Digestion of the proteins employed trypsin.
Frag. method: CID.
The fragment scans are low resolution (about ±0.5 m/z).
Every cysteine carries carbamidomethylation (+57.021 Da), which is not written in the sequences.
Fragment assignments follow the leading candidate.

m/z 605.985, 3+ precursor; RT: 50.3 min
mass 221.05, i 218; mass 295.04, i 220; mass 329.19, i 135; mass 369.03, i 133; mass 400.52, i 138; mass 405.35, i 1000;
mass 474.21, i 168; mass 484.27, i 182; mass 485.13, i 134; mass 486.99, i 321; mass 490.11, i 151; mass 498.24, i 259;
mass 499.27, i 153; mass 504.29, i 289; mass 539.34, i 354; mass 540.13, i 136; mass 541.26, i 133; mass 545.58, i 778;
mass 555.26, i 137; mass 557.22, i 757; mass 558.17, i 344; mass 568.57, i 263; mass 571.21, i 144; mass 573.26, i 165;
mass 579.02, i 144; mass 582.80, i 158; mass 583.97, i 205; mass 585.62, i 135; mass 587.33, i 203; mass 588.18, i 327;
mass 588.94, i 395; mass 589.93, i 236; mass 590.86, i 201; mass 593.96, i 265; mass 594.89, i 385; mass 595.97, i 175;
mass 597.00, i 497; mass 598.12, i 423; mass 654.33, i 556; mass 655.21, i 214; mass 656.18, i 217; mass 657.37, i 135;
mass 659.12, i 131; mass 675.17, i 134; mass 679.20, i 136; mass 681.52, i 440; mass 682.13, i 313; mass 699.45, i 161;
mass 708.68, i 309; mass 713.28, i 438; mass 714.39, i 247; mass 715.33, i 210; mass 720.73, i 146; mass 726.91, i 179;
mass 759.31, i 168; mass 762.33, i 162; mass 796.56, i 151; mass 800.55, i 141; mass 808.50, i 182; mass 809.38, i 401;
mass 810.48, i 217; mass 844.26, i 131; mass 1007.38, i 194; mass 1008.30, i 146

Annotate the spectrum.
484.27 y4
809.38 y7
405.35 y7²⁺
486.99 y8²⁺
708.68 y11²⁺
844.26 b7
1007.38 b8
504.29 b8²⁺
810.48 y7 M+1
1008.30 b8 M+1

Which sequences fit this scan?
TGEIKEWYPNNPVLR (confident, 98%)

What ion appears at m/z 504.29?
At m/z 504.29 the ion is b8²⁺, which denotes the first 8 residues (TGEIKEWY), charge 2+.